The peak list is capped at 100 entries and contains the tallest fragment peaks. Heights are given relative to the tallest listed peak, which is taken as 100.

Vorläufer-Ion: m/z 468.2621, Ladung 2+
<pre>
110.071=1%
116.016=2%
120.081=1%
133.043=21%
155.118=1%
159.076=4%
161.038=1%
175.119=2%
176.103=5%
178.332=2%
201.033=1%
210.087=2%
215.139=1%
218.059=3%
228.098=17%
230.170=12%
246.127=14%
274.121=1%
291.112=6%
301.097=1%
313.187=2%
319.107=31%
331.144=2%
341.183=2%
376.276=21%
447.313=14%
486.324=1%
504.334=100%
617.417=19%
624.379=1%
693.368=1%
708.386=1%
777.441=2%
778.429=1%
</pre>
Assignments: 133.04 imm(C(cam)) | 159.08 b2 | 218.06 internal GC(+57.02) | 230.17 cleaved tag | 246.13 internal C(+57.02)I-CO | 274.12 internal C(+57.02)I | 291.11 a3 | 301.10 b3-H2O | 319.11 b3 | 331.14 internal GC(+57.02)I | 376.28 y1 | 447.31 y2 | 486.32 y3-H2O | 504.33 y3 | 617.42 y4 | 777.44 y5
Candidates:
1. TGC(+57.02)IGAK(+229.16) [confident]
Mods: carbamidomethylation on C3 and a TMT 6/10/11-plex tag on K7; Chemical formula: C36[13C]4H71N10[15N]O12S; Bond coverage: 5 of 6; Protein: Large ribosomal subunit protein uL5 (RPL11, P62913); Protein positions: 148-154

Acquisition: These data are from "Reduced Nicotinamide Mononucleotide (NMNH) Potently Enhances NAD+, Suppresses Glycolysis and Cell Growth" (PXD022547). The biological source of the sample is Homo sapiens. Recorded for this sample: material: cultured cells. The protease used was trypsin. Spectra from Orbitrap Fusion Lumos, fragmentation method HCD.